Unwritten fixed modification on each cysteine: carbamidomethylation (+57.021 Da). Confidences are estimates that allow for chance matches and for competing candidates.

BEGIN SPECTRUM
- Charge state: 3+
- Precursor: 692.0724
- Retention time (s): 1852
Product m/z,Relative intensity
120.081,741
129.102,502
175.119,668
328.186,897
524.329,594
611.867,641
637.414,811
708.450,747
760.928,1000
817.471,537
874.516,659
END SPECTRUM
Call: LDVLINGDKVDALALIVHR
Confidence in the match: probable
Calculated mass: 2073.1946 Da; Precursor error: +0.4 ppm; Intensity explained: 67%; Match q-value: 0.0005; Order taken from the database: L1-V3, N6-L13, I16-H18
Identified fragments:
mz,ion
175.119,y1
328.186,b3
524.329,y4
637.414,y5
708.450,y6
760.928,y14 2+
817.471,y15 2+

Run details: Digest: trypsin. The mass spectrometer used for acquisition was Orbitrap Astral.